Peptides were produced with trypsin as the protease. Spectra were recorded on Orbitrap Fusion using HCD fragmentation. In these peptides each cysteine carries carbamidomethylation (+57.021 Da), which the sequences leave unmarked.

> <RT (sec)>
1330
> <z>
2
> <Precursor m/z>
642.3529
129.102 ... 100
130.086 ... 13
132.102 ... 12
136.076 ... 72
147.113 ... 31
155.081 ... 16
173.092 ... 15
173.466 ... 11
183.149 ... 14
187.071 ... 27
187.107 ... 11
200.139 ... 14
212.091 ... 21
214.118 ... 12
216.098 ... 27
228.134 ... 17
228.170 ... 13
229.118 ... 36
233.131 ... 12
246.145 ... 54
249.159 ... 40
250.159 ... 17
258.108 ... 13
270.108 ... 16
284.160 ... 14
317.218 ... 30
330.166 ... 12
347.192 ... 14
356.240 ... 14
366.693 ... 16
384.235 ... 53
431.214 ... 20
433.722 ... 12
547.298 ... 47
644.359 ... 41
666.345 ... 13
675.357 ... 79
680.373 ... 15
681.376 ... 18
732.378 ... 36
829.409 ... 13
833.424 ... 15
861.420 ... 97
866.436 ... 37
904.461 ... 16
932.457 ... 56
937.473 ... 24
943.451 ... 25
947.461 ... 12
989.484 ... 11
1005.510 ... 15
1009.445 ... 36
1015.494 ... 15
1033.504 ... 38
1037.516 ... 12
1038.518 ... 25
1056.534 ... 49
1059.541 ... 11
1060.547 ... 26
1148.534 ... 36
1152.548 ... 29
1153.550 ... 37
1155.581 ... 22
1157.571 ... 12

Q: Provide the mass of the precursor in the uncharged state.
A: The m/z less the proton mass (1.00728), all multiplied by 2, is 1282.691 Da.

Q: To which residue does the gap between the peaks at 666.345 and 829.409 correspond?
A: Difference 163.064, in line with tyrosine (Y) (residue mass 163.063).

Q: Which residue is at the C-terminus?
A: Lysine, i.e. K.

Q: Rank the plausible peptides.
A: KVINYYADGIK
Posterior probability: 99%

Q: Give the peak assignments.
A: 147.113 is y(1) | 317.218 is y(3) | 666.345 is y(6) | 829.409 is y(7) | 943.451 is y(8) | 1056.534 is y(9) | 228.170 is b(2) | 129.102 is y(1)-18 | 130.086 is y(1)-17 | 1038.518 is y(9)-18 | 136.076 is immonium Y

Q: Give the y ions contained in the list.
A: y1, y3, y6, y7, y8 and y9.